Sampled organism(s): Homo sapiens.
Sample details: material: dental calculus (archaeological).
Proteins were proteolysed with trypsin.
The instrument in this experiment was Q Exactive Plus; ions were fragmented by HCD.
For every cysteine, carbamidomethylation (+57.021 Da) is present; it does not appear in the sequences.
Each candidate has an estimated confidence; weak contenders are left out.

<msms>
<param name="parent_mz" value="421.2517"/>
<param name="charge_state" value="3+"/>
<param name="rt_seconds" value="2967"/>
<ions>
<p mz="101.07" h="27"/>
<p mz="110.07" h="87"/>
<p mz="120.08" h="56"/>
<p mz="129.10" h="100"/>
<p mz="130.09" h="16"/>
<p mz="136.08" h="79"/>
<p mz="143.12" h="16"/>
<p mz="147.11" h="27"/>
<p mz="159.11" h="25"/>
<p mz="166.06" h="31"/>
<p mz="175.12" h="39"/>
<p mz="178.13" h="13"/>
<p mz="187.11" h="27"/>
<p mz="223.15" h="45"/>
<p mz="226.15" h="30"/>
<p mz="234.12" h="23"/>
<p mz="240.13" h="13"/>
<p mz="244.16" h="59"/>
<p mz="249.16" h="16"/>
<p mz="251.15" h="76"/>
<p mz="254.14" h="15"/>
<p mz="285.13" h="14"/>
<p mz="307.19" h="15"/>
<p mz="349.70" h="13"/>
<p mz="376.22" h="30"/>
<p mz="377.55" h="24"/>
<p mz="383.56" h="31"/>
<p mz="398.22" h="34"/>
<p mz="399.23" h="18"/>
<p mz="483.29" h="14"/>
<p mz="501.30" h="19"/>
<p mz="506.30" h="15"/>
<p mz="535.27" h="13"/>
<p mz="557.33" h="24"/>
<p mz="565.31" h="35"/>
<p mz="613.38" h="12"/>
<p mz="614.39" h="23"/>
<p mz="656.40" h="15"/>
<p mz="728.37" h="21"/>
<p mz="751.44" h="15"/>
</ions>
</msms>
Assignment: LHIFHIEKPK
ID confidence: near certain
Chemical formula: C61H96N16O13 | Monoisotopic mass: 1260.7343 Da | Precursor error: -0.8 ppm | Share of listed intensity explained: 57% | Cleavages seen: 7 of 9 | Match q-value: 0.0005 | Protein match: Serpin B10 (SERPINB10, P48595) | Location: 226-235 | Organism: Homo sapiens | Order not fixed by the main ion series: I3-F4, E7-K8
Fragment matches: 147.11 [y(1)], 244.16 [y(2)], 501.30 [y(4)], 614.39 [y(5)], 751.44 [y(6)], 376.22 [y(6) 2+], 506.30 [y(8) 2+], 383.56 [y(9) 3+], 251.15 [b(2)], 129.10 [y(1)-H2O], 130.09 [y(1)-NH3], 226.15 [y(2)-H2O], 483.29 [y(4)-H2O], 223.15 [a(2)], 398.22 [int(HIF)], 535.27 [int(HIFH)], 110.07 [H immonium], 120.08 [F immonium]